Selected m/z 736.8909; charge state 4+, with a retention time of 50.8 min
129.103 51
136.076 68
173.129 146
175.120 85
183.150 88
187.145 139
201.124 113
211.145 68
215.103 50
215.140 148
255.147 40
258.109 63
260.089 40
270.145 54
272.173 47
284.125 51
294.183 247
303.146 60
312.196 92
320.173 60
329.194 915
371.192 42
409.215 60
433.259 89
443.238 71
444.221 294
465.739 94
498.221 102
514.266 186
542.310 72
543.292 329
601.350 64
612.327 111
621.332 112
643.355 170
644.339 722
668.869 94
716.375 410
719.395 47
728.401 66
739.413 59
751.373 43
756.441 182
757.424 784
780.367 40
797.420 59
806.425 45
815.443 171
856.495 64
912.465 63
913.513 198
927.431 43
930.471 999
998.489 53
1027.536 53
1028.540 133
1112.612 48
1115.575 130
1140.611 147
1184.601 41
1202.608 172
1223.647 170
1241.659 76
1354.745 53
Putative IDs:
#1 YRIPADVDPLTITSSLSSDGVLTVN[Deamidated]GPR (firm)
PTMs: deamidation on N25
Calculated mass: 2943.5189 Da
Precursor error: +5.3 ppm
Share of listed intensity explained: 89%
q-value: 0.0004
Source protein: Alpha-crystallin B chain (CRYAB, P02511)
Residues: 122-149
Species: Homo sapiens
Fragment matches:
175.120 → y1+ +R
272.173 → y2+ +P
329.194 → y3+ +G
444.221 → y4+ +N[Deamidated]
543.292 → y5+ +V
644.339 → y6+ +T
757.424 → y7+ +L
856.495 → y8+ +V
913.513 → y9+ +G
1028.540 → y10+ +D
1115.575 → y11+ +S
1202.608 → y12+ +S
320.173 → b2+ +YR
433.259 → b3+ +I
601.350 → b5+ +PA
716.375 → b6+ +D
815.443 → b7+ +V
930.471 → b8+ +D
465.739 → b8++
514.266 → b9++ +P
1140.611 → b10+ +L
1241.659 → b11+ +T
621.332 → b11++
1354.745 → b12+ +I
728.401 → b13++ +T
255.147 → y2-NH3+
739.413 → y7-H2O+
1184.601 → y12-H2O+
303.146 → b2-NH3+
912.465 → b8-H2O+
1223.647 → b11-H2O+
612.327 → b11-H2O++
668.869 → b12-H2O++
719.395 → b13-H2O++
806.425 → b15-H2O++
1112.612 → a10+
173.129 → int(SL-CO)
183.150 → int(IP-CO)
187.145 → int(LT-CO)
201.124 → int(SL)
211.145 → int(IP)
215.103 → int(DV)
215.140 → int(LT)
260.089 → int(SDG)
284.125 → int(PAD)
294.183 → int(PLT-H2O)
312.196 → int(PLT)
498.221 → int(PADVD)
136.076 → immonium Y

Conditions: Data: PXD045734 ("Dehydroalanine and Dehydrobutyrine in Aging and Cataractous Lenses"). The biological source of the sample is Homo sapiens. Conditions of this sample: material: lens fiber cells; extract: urea-insoluble fraction; lens region: inner nucleus. The protein sample was treated with trypsin for digestion. Mass spectrometer: Q Exactive. Fragmentation method: HCD.